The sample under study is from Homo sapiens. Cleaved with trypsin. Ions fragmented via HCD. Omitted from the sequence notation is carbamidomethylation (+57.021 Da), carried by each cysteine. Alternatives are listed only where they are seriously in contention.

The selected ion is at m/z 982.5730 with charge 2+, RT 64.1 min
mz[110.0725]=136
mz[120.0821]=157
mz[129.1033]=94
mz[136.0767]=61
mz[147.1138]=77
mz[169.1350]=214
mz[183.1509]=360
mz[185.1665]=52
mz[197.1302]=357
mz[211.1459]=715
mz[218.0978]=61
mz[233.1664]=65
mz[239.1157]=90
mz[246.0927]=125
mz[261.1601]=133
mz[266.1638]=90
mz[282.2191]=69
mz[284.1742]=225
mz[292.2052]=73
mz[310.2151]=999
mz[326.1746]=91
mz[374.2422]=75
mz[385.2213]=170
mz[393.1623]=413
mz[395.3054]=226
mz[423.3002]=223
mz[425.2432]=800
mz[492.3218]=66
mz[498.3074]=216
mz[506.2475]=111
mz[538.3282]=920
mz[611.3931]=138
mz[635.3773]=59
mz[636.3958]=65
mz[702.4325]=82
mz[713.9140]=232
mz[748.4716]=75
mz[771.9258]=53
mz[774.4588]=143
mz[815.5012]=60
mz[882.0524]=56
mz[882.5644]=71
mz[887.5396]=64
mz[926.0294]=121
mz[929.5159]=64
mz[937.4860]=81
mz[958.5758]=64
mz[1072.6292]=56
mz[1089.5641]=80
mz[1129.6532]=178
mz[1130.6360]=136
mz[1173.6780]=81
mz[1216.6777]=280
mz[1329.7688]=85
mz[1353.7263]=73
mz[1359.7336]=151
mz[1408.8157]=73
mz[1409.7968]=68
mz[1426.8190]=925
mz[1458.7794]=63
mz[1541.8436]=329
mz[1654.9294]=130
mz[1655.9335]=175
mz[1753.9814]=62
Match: LPVIDPISGNALYILTHK
Match confidence: 0.99
Alternatives: nothing close
Elemental formula: C92H150N22O25; Explained intensity: 80%; Species: Homo sapiens
What each peak is:
| m/z | ion |
|---|---|
| 110.0725 | H immonium |
| 129.1033 | y1-H2O |
| 136.0767 | Y immonium |
| 147.1138 | y1 |
| 169.1350 | PV-CO internal |
| 183.1509 | a2 |
| 197.1302 | PV internal |
| 211.1459 | b2 |
| 239.1157 | TH internal |
| 266.1638 | y2-H2O |
| 282.2191 | a3 |
| 284.1742 | y2 |
| 292.2052 | b3-H2O |
| 310.2151 | b3 |
| 326.1746 | IDP internal |
| 385.2213 | y3 |
| 395.3054 | a4 |
| 423.3002 | b4 |
| 425.2432 | PVID internal |
| 498.3074 | y4 |
| 538.3282 | b5 |
| 611.3931 | y5 |
| 635.3773 | b6 |
| 713.9140 | y13 2+ |
| 748.4716 | b7 |
| 774.4588 | y6 |
| 887.5396 | y7 |
| 926.0294 | y17 2+ |
| 958.5758 | y8 |
| 1072.6292 | y9 |
| 1129.6532 | y10 |
| 1216.6777 | y11 |
| 1329.7688 | y12 |
| 1408.8157 | y13-H2O |
| 1409.7968 | y13-NH3 |
| 1426.8190 | y13 |
| 1541.8436 | y14 |
| 1654.9294 | y15 |
| 1655.9335 | y15 M+1 |
| 1753.9814 | y16 |